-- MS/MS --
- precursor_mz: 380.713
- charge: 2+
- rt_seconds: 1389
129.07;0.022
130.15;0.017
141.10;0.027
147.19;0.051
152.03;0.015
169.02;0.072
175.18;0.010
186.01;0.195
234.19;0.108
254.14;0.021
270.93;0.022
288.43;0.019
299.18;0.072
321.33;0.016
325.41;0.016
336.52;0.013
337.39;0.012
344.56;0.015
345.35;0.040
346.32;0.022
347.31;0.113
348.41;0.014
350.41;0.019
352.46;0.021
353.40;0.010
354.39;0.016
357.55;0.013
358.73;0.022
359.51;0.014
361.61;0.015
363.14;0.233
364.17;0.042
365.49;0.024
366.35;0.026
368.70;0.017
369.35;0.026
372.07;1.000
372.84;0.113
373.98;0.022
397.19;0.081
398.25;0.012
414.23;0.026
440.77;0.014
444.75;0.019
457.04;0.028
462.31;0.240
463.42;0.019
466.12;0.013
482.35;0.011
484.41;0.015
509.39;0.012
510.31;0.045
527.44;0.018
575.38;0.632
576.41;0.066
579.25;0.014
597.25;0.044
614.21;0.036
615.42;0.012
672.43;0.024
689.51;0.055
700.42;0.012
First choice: ANLDLSK (almost certain, 99%)
Monoisotopic mass: 759.4127 Da | Bonds covered: 6 of 6 | Source protein: Phosphoenolpyruvate carboxykinase (ATP) (pckA, Q8A414) | Protein's organism: Bacteroides thetaiotaomicron | Precursor neutral mass: 759.411 Da | Order not shown by the fragments: none
Assignments: y1 at 147.19, y2 at 234.19, y3 at 347.31, y4 at 462.31, y5 at 575.38, y6 at 689.51, y6(2+) at 345.35, b2 at 186.01, b3 at 299.18, b4 at 414.23, b6 at 614.21, y1-H2O at 129.07, y6-NH3 at 672.43, b2-NH3 at 169.02, b4-NH3 at 397.19, b5-NH3 at 510.31, b6-NH3 at 597.25, precursor-H2O(2+) at 372.07, b4-NH3+i at 398.25, y4+i at 463.42, y5+i at 576.41

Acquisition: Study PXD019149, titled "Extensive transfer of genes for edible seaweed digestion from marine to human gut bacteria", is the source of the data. The material is from Bacteroides thetaiotaomicron. Sample details: strain: 3731. For digestion, trypsin was used. Acquired on LTQ Orbitrap Classic with CID. MS2 resolution: low (0.5 m/z tolerance).